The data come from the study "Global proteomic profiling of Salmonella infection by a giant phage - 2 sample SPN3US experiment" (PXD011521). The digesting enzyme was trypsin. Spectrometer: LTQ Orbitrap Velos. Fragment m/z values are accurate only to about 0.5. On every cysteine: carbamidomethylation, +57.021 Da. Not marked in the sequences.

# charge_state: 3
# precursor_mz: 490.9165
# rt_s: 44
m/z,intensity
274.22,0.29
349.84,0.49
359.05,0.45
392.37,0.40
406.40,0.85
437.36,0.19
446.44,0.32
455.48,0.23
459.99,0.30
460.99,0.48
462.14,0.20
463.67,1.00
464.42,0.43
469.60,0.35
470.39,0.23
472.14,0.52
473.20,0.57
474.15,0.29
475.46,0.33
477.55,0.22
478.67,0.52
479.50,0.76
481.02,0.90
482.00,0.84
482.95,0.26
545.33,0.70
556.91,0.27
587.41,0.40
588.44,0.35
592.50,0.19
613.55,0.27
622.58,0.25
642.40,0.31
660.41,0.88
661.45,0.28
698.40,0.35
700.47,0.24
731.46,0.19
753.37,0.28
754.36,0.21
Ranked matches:
1) SHVINM[Oxidation]LDGEALR 0.98
Elemental formula: C61H103N19O21S | Calculated monoisotopic mass: 1469.7297 Da | Precursor error: -1.4 ppm | Intensity explained: 37%
Identified fragments: 349.84 is b6²⁺, 359.05 is y3, 406.40 is b7²⁺, 437.36 is b4, 460.99 is y8²⁺, 463.67 is b8²⁺, 545.33 is y5, 556.91 is b10²⁺, 592.50 is b11²⁺, 660.41 is y6, 661.45 is y6 isotope, 698.40 is b6